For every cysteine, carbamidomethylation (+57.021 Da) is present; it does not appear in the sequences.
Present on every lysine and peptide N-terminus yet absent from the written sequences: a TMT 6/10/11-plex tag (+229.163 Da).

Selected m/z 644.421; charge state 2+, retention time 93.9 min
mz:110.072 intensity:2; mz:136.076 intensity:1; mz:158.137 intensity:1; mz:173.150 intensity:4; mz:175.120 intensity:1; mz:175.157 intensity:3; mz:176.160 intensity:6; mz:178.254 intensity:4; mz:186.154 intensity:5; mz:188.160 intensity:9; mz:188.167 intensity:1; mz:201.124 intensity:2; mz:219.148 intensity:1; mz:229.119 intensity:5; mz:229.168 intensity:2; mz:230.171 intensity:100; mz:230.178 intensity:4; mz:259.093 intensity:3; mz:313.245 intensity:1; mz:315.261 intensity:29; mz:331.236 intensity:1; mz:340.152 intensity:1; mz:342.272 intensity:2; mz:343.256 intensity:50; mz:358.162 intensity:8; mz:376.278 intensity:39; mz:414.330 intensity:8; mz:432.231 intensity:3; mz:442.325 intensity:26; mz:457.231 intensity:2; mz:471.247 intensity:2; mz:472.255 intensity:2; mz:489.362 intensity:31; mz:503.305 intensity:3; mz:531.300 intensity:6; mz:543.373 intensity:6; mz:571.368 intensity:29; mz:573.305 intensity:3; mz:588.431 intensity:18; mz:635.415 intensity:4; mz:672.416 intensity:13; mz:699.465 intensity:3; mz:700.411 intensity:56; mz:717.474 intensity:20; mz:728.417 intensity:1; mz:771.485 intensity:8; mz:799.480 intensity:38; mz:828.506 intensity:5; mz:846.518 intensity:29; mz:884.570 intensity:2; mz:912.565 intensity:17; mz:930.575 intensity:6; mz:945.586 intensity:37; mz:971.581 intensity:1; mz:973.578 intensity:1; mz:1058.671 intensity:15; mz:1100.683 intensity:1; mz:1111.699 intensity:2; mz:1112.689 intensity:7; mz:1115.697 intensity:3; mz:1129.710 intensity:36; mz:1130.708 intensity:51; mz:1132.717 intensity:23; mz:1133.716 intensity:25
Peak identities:
- internal VE-CO, 201.124
- internal VE, 229.119
- intact tag, 230.171
- internal EE, 259.093
- a1, 315.261
- internal VEE-H2O, 340.152
- b1, 343.256
- internal VEE, 358.162
- y1, 376.278
- a2, 414.330
- b2, 442.325
- internal VEEV, 457.231
- internal EEVL, 471.247
- y2, 489.362
- a3, 543.373
- b3, 571.368
- y3, 588.431
- precursor-H2O 2+, 635.415
- a4, 672.416
- y4-H2O, 699.465
- b4, 700.411
- y4, 717.474
- a5, 771.485
- b5, 799.480
- y5-H2O, 828.506
- y5, 846.518
- a6, 884.570
- b6, 912.565
- y6, 945.586
First choice: LVEEVLK
Probability correct: 0.99
Modifications: only the fixed ones
Calculated mass: 1286.8215 Da
Backbone bonds with an ion: 6 of 6
Source protein: ATP-dependent DNA helicase (Dhaf_1514, B8FP41)
Protein positions: 480-486
Taxon: Desulfitobacterium hafniense
Neutral mass: 1286.827 Da
Order not fixed by the main ion series: none

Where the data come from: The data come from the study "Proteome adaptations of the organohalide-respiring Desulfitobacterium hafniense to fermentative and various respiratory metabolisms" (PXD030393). The sample was prepared from Desulfitobacterium hafniense DCB-2. Recorded for this sample: strain: DCB-2; material: cells; extract: OFF-Gel peptide fraction; fraction: 02. Proteolysis: trypsin. Spectra were acquired by HCD fragmentation; the instrument was Orbitrap Fusion Lumos.